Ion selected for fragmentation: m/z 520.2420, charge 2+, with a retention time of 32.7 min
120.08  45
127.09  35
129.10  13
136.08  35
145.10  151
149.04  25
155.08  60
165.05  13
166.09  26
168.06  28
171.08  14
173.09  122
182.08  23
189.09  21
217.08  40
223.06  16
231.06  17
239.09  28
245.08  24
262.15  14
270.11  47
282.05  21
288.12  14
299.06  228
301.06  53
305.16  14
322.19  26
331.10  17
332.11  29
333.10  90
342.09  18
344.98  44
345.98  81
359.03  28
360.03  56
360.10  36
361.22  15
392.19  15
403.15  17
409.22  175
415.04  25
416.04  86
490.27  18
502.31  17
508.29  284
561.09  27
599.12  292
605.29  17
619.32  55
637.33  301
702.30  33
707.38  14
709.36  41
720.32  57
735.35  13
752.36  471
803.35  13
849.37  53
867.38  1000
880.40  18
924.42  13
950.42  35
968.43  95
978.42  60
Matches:
* ATDDEVSRF [99%]
Modified residues: none
Molecular formula: C43H66N12O18
Calculated mass: 1038.4618 Da
Mass error: +7.3 ppm
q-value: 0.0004
Protein match: Trinucleotide repeat-containing gene 6B protein (TNRC6B, Q9UPQ9)
Location: 1718-1726
Precursor neutral mass: 1038.469 Da
Order not shown by the fragments: none
Matched peaks:
166.09  y1
322.19  y2
409.22  y3
508.29  y4
637.33  y5
752.36  y6
867.38  y7
968.43  y8
173.09  b2
288.12  b3
403.15  b4
305.16  y2-NH3
392.19  y3-NH3
619.32  y5-H2O
849.37  y7-H2O
950.42  y8-H2O
155.08  b2-H2O
270.11  b3-H2O
145.10  a2
189.09  int. TD-CO
217.08  int. TD
231.06  int. DD
245.08  int. DE
332.11  int. TDD
342.09  int. DDE-H2O
360.10  int. DDE

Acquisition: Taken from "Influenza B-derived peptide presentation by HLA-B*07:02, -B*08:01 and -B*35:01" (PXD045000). Biological source: Homo sapiens. Experimental condition: strain: C1R.B*35:01; material: B-lymphoblastoid cells; genotype: transfected with HLA-B*35:01; treatment: uninfected; extract: HLA class I peptides immunopurified with W6/32 antibody; fraction: pool 2. Undigested sample; no protease applied. Spectrometer: Q Exactive.